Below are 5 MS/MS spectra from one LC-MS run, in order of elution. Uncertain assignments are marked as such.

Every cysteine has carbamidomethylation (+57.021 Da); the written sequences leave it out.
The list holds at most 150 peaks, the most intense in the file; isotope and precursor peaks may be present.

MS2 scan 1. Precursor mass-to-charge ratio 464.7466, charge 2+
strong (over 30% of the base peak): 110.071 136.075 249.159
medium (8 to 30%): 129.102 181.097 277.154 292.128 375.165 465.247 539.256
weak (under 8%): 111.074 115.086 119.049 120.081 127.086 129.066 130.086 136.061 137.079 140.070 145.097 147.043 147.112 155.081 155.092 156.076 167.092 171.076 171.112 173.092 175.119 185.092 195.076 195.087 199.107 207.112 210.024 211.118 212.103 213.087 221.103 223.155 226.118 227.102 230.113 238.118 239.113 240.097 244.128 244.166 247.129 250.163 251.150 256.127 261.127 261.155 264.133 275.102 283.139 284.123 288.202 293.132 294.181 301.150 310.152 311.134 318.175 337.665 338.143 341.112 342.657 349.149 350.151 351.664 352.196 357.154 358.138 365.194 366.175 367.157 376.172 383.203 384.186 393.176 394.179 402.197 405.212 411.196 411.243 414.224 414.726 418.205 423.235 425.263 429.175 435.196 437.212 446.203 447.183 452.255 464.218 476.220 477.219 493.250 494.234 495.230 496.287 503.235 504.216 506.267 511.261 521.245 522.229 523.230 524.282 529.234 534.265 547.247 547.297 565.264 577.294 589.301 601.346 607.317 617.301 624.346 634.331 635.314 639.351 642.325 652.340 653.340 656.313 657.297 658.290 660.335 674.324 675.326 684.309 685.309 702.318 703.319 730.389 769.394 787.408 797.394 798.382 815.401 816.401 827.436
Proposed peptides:
#1 TPEAHVFK (55%)
#2 none of these (45%)
Neutral mass: 927.479 Da
Fragment assignments: imm H 110.071, b2-H2O+ 181.097, y1-H2O+ 129.102, y2-NH3+ 277.154, imm F 120.081, y1+ 147.112, y7++ 414.224, y1-NH3+ 130.086, b6+ 635.314, y6+ 730.389, a6+ 607.317, y7++ M+1 414.726, y2+ 294.181, imm H M+1 111.074, internal PEAHV 534.265, a2+ 171.112, y5+ 601.346, y7+ 827.436, b2+ 199.107, internal EAH 338.143, internal PEAH 435.196, b6-H2O+ 617.301, internal EAHV 437.212

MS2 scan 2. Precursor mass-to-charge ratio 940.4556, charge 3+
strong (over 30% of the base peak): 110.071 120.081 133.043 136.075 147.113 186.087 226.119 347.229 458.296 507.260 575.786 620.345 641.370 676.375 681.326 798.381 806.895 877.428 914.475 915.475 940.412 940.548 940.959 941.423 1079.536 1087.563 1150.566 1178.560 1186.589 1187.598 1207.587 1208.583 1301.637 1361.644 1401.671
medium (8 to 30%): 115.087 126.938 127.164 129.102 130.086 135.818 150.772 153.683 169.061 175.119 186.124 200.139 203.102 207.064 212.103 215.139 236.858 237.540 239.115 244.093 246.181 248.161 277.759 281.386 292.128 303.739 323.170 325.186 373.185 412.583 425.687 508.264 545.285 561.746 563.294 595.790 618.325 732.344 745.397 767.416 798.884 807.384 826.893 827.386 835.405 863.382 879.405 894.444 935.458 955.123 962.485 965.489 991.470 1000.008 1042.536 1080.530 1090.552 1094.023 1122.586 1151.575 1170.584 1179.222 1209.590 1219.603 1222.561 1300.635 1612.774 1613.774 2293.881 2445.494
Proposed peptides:
#1 HTGPGILSMANAGPNTNGSQFFICTVK (90%)
Chemical formula: C122H191N35O38S2
Neutral mass: 2818.345 Da
Order taken from the database: H1-T2, G3-I6, S8-M9, P14-N15, G18-S19
Fragment assignments: b13+ 1207.587, b12+ 1150.566, internal AGP 226.119, y4+ 507.260, imm H 110.071, y14-NH3++ 798.381, y10+ 1186.589, imm F 120.081, b12++ 575.786, y3+ 347.229, y14++ 806.895, y12+ 1401.671, y1+ 147.113, b11+ 1079.536, y7+ 914.475, imm C(cam) 133.043, b7+ 676.375, y10+ M+1 1187.598, y5+ 620.345, internal AN 186.087, b13+ M+1 1208.583, y11+ M+1 1301.637, y7+ M+1 915.475, b13+ M+2 1209.590, y1-H2O+ 129.102, b6+ 563.294, y11+ 1300.635, b9+ 894.444, b11+ M+1 1080.530, b10+ 965.489, y8+ 1042.536, b12+ M+1 1151.575, y14+ 1612.774, y14+ M+1 1613.774, y15-NH3++ 826.893, b8-H2O+ 745.397, y14-NH3++ M+1 798.884, y15++ 835.405, internal GPGI 325.186, b6-H2O+ 545.285, b2+ 239.115, y6+ 767.416, y1-NH3+ 130.086, y4+ M+1 508.264, y2+ 246.181, internal PN 212.103, b13-NH3++ 595.790

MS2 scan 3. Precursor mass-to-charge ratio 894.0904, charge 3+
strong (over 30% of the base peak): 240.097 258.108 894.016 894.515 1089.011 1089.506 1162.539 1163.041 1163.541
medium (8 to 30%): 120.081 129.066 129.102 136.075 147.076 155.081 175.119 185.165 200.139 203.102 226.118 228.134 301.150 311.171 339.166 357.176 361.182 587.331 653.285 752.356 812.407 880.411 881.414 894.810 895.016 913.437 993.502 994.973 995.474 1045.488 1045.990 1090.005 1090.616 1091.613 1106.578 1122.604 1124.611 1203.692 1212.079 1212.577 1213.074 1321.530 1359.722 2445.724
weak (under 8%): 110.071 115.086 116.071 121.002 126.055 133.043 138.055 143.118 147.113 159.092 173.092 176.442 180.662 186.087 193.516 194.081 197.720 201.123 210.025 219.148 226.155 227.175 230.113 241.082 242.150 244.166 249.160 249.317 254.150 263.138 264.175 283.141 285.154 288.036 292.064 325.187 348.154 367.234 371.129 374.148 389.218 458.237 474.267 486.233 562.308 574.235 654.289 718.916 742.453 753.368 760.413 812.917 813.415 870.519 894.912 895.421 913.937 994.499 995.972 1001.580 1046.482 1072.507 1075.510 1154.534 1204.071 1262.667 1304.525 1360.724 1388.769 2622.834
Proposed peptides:
#1 EQVFSTYSDNQPGVLIQVYEGER plus a sodium ion in place of a proton (+21.982 Da), site not determined (90%)
Neutral mass: 2679.249 Da
Fragment assignments: y20++ 1162.539, y20++ M+1 1163.041, y19++ M+1 1089.506, b2+ 258.108, b2-H2O+ 240.097, y19++ 1089.011, y20++ M+2 1163.541, y7+ 880.411, y8+ 993.502, imm F 120.081, y21++ M+1 1212.577, b3-H2O+ 339.166, b3+ 357.176, y16++ 913.437, y17++ 994.973, imm Y 136.075, y21++ M+2 1213.074, y5+ 653.285, y9+ 1106.578, y19++ M+2 1090.005, y17++ M+1 995.474, y21++ 1212.079, y18++ M+1 1045.990, internal QP 226.118, y1+ 175.119, y6+ 752.356, y3+ 361.182, y18++ 1045.488, y12+ 1359.722, internal PG 155.081, y7+ M+1 881.414, b11+ 1321.530, internal QV-CO 200.139, internal QV 228.134, y16++ M+1 913.937, y17++ M+2 995.972, internal IQ 242.150, b4-H2O+ 486.233, y5+ M+1 654.289, internal PGV 254.150, y12+ M+1 1360.724, internal VY 263.138, y11+ 1262.667, y8+ M+1 994.499, internal PGVL 367.234, a2+ 230.113, b2-NH3+ 241.082, internal LI 227.175, internal QPG 283.141

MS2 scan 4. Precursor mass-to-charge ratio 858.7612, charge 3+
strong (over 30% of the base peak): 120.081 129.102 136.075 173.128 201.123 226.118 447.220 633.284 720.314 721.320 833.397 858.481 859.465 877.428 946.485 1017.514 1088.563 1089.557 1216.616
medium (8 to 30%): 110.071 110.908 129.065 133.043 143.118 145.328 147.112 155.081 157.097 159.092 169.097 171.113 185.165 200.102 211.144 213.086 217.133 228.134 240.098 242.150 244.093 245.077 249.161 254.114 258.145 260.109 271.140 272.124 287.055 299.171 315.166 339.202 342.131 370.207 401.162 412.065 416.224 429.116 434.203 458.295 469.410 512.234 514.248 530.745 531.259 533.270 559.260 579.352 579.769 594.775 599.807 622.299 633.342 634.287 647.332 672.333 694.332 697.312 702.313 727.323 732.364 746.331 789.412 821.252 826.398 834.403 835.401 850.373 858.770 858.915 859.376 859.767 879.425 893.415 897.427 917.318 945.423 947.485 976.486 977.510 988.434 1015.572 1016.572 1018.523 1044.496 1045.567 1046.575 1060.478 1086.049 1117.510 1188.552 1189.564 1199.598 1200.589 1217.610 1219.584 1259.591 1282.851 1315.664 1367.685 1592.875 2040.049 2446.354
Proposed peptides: no peptide assigned
Neutral mass: 2573.262 Da

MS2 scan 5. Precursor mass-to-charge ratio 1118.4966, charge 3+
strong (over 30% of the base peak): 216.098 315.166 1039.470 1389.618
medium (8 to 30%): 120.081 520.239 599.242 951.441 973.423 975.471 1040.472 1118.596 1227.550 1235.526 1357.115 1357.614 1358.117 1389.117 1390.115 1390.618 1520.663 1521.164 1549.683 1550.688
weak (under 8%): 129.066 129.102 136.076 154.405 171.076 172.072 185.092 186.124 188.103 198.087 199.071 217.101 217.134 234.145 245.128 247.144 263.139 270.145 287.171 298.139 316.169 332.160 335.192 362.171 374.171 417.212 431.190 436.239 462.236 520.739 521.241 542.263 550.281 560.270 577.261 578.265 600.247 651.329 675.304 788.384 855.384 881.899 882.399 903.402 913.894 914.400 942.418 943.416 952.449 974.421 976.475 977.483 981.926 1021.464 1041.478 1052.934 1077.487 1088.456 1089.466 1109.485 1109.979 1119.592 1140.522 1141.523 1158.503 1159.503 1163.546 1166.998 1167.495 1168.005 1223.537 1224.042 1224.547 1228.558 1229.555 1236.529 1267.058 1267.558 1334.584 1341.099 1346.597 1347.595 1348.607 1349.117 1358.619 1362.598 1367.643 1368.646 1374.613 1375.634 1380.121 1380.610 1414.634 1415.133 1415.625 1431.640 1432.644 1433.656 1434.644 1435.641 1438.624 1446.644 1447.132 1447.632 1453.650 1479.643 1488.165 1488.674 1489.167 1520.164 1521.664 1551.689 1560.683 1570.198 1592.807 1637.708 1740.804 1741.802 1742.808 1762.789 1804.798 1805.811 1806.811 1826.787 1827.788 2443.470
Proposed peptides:
#1 TNVFDPFSLDLYDPFEGFSTPSGM(ox)TNTTSK and a sodium ion in place of a proton (+21.982 Da), position not fixed by the fragments (90%)
Protein's organism: Brassica napus
Neutral mass: 3352.468 Da
Fragment assignments: b2+ 216.098, b3+ 315.166, y10+ 1039.470, y25++ M+1 1389.618, y25++ M+2 1390.115, y25++ 1389.117, y25-CH4SO++ M+1 1357.614, y10-CH4SO+ 975.471, y25-CH4SO++ 1357.115, y10+ M+1 1040.472, y25-CH4SO++ M+2 1358.117, imm F 120.081, y12+ 1227.550, y10++ 520.239, y27++ M+1 1520.663, b13+ M+1 1550.688, y27++ M+2 1521.164, b13+ 1549.683, y25++ M+3 1390.618, y10++ M+1 520.739, y27-CH4SO++ M+1 1488.674, internal VFD 362.171, b5+ 577.261, internal PF-CO 217.134, internal PF 245.128, y10+ M+2 1041.478, y14+ 1431.640, y27-CH4SO++ 1488.165, b2+ M+1 217.101, a2+ 188.103, y12+ M+1 1228.558, y27++ 1520.164, y8+ 855.384, internal PFSLD 560.270, y11+ 1140.522, y17+ M+1 1805.811, y10-CH4SO+ M+1 976.475, y17-CH4SO+ 1740.804, y11+ M+1 1141.523, y17+ 1804.798, y23++ M+1 1267.558, y4+ 436.239, y12-CH4SO+ 1163.546, imm Y 136.076, y9+ 942.418, y22++ 1223.537, y21++ M+1 1167.495, y20++ 1109.485, y25-CH4SO++ M+3 1358.619, internal PFE 374.171, y23++ 1267.058, y2+ 234.145, internal PFS 332.160, a3+ 287.171, y27-CH4SO++ M+2 1489.167, y15+ 1560.683, y17+ M+2 1806.811, y14-CH4SO+ 1367.643, y27++ M+3 1521.664, y14-CH4SO+ M+1 1368.646, y22++ M+1 1224.042, y6+ 651.329, internal PS 185.092, b3+ M+1 316.169, y3+ 335.192, y21++ 1166.998, y25-H2O++ 1380.121, y5+ 550.281, y14+ M+1 1432.644, y20-CH4SO++ 1077.487, y17-CH4SO+ M+1 1741.802, b4+ 462.236, y10++ M+2 521.241, internal PFEG 431.190, y19++ 1052.934, y20++ M+1 1109.979, b2-NH3+ 199.071, b3-NH3+ 298.139, y1-H2O+ 129.102, b2-H2O+ 198.087, y10-H2O+ 1021.464, b13+ M+2 1551.689, y13+ 1374.613, y9+ M+1 943.416, b5+ M+1 578.265, y21++ M+2 1168.005, y12+ M+2 1229.555, y14+ M+2 1433.656, y17-CH4SO+ M+2 1742.808, y22++ M+2 1224.547, y10-CH4SO+ M+2 977.483, internal VF 247.144

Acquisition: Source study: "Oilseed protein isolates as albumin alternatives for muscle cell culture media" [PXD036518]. Experimental condition: organism: Brassica napus; material: rapeseed protein isolate; extract: alkaline extraction, acid precipitation, soluble at pH 7.2, ultrafiltration 3 kDa. Protein digestion was performed with trypsin. These are HCD spectra acquired on Orbitrap Exploris 480.